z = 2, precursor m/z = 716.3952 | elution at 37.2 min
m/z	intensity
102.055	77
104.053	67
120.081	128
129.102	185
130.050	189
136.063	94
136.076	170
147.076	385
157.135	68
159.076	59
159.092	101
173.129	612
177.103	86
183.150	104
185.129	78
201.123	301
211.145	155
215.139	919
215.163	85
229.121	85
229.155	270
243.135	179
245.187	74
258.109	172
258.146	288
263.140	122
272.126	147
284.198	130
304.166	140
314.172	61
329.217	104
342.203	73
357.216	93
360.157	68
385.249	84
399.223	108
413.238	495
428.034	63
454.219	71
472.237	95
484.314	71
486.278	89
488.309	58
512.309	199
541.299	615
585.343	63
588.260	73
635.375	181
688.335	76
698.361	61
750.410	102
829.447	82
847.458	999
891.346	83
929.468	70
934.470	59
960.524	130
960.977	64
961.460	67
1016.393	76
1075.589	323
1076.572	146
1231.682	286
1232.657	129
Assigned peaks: y4 488.309, y5 635.375, y6 750.410, y7 847.458, y8 960.524, b2 201.123, b3 258.146, b4 357.216, b5 472.237, y1-H2O 129.102, y7-H2O 829.447, a2 173.129, a4 329.217, GVD internal 272.126, VEL internal 342.203, PN(deam)F internal 360.157, imm E 102.055, imm F 120.081
Proposed sequence: SIGVDLPN(deam)FVELK (firm)
Intensity explained: 34%; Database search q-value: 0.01; Observed mass: 1430.776 Da

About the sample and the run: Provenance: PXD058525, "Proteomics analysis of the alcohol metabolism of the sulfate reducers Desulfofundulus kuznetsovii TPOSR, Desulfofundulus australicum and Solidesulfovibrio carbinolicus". Conditions of this sample: organism: Desulfofundulus kuznetsovii; strain: TPOSR; material: cells; genotype: wild type; treatment: electron donor: lactate (control); dose: 20 mM; time: mid-exponential phase; setting: 55 °C. The digest was prepared with trypsin. Spectra from Orbitrap Exploris 480, fragmentation method HCD.